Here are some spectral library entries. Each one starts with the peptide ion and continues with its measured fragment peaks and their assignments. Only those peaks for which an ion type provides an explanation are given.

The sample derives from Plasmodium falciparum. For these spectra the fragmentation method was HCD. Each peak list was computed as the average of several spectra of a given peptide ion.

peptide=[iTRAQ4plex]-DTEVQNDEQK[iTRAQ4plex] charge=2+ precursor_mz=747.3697
-----
1) 145.107[9] intact tag
2) 228.133[3] int. VQ
3) 231.096[3] int. TE
4) 260.135[44] b1
5) 291.214[40] y1
6) 333.189[4] a2
7) 343.173[4] b2-H2O
8) 361.182[17] b2
9) 401.262[8] y2-H2O
10) 402.245[17] y2-NH3
11) 419.272[25] y2
12) 444.221[4] y6-H2O 2+
13) 462.230[14] a3
14) 472.214[9] b3-H2O
15) 490.225[100] b3
16) 530.304[21] y3-H2O
17) 548.314[35] y3
18) 561.298[12] a4
19) 589.293[46] b4
20) 663.339[18] y4
21) 689.359[4] a5
22) 717.350[16] b5
23) 738.361[10] precursor-H2O 2+
24) 738.856[22] precursor-NH3 2+
25) 760.350[6] y5-NH3
26) 777.381[31] y5
27) 831.396[5] b6
28) 887.426[9] y6-H2O
29) 888.416[28] y6-NH3
30) 905.440[31] y6
31) 946.419[14] b7
32) 987.484[3] y7-NH3
33) 1004.510[26] y7
34) 1058.433[2] b8-NH3
35) 1075.453[6] b8
36) 1115.530[4] y8-H2O
37) 1133.560[6] y8
38) 1234.592[13] y9
-----
Assignment confidence: 0.99